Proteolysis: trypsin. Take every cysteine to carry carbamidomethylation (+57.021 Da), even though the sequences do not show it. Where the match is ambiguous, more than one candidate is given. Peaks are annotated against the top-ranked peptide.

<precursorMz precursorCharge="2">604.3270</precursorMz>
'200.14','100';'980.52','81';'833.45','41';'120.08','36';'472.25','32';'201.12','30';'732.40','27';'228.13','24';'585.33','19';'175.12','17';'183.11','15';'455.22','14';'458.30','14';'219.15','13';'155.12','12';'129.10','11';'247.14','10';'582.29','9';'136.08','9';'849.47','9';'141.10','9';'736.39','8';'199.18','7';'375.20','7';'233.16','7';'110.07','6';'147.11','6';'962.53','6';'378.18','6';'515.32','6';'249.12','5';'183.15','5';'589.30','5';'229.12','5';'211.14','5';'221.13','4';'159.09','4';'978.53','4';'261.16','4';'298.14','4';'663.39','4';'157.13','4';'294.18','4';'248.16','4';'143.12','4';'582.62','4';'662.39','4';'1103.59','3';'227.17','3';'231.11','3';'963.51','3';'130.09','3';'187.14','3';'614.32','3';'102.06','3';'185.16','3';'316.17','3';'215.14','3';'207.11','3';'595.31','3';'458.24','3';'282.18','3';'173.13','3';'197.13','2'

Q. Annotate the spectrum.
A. imm E (102.06), imm F (120.08), y1 (175.12), internal-LP-CO (183.15), a2 (200.14), internal-LP (211.14), internal-FT-CO (221.13), b2 (228.13), internal-FT-H2O (231.11), internal-IF-CO (233.16), internal-FT (249.12), internal-IF (261.16), internal-LPA (282.18), internal-PAE (298.14), b3 (375.20), y4-NH3 (455.22), b4-H2O (458.24), y4 (472.25), y5 (585.33), y6 (732.40), b7 (833.45), y8 (980.52)

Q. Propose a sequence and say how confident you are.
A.
  NIFTFLPAER | 99%

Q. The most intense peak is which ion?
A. At m/z 200.14: a2, corresponding to the first 2 residues (NI), charge 1+, minus CO.

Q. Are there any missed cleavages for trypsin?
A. No site was missed.

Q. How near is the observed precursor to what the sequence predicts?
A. The computed m/z is 604.3271; the error is therefore -0.2 ppm.

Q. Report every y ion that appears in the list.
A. y1, y4, y5, y6 and y8.